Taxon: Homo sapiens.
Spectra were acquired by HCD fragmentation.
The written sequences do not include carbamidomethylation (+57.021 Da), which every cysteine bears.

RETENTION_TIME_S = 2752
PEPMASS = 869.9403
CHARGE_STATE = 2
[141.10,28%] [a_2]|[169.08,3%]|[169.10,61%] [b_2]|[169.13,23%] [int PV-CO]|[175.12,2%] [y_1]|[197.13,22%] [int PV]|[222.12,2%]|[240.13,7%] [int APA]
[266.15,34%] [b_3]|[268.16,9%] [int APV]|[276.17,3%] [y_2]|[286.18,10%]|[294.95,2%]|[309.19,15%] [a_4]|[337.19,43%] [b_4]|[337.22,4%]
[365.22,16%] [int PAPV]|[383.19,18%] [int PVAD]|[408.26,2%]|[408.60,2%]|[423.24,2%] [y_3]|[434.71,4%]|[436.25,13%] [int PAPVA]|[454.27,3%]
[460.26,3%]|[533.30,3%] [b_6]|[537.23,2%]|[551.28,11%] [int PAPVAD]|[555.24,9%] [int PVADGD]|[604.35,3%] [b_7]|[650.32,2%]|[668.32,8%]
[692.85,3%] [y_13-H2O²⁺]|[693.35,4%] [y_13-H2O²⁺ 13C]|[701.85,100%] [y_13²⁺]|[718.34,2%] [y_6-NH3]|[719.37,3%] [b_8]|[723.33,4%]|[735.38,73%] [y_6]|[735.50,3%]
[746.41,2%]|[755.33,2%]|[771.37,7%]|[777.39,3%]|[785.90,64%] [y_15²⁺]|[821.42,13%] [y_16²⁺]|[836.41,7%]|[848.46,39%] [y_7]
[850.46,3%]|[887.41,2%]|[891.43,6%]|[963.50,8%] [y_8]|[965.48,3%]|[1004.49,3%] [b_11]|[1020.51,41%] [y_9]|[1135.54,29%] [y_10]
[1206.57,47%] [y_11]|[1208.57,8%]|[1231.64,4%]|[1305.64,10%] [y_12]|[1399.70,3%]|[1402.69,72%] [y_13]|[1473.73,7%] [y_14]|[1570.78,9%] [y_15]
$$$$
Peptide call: PAPAPVADGDIPSQFTR
Chance of being right: 99%
Modified residues: none
Chemical formula: C77H119N21O25
Theoretical neutral mass: 1737.8686 Da
Backbone bonds with an ion: 14 of 16
From protein: Protein Smaug homolog 2 (SAMD4B, Q5PRF9)
Location: 461-477
Protein's organism: Homo sapiens
Precursor neutral mass: 1737.866 Da
Residues whose order the peaks leave open: P12-Q14